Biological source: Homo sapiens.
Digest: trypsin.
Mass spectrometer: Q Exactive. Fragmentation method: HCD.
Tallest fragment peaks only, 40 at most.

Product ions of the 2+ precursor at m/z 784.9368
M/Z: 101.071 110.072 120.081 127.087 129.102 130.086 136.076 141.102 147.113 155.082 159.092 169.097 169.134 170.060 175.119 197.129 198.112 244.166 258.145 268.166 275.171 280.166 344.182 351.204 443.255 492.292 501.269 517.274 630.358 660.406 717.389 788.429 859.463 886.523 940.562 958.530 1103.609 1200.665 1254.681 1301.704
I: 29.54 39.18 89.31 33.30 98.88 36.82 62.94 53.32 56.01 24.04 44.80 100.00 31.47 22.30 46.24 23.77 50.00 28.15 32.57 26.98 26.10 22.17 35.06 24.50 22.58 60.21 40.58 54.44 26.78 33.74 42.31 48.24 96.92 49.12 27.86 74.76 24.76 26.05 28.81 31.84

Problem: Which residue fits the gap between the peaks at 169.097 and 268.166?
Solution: The step is 99.069; valine (V) has residue mass 99.068 and matches it.

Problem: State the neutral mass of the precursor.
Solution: 1567.859 Da [(m/z − 1.00728) × 2].

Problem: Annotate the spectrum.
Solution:
- 169.097: b2
- 129.102: y1-H2O
- 859.463: y9
- 958.530: y10
- 147.113: y1
- 517.274: y5
- 141.102: a2
- 788.429: y8
- 717.389: y7
- 130.086: y1-NH3
- 344.182: internal-TK[Glutaryl]
- 258.145: y2-NH3
- 1301.704: y12
- 169.134: internal-PV-CO
- 101.071: immonium Q
- 268.166: b3
- 630.358: y6
- 275.171: y2
- 1200.665: y11
- 351.204: b4-H2O
- 197.129: internal-PV

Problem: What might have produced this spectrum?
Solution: APVTK[Glutaryl]VAASIGNAQK (prob. 90%)

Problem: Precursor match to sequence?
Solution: From the calculated m/z, 784.9358, an error of +1.3 ppm follows.

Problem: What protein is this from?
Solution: PDZ and LIM domain protein 1 (PDLIM1, O00151), residues 242 to 256.

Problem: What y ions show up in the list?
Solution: y1, y2, y5, y6, y7, y8, y9, y10, y11 and y12.

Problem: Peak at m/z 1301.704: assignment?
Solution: The peak at m/z 1301.704 is the ion y12, which here means the last 12 residues (TKVAASIGNAQK), charge 1+.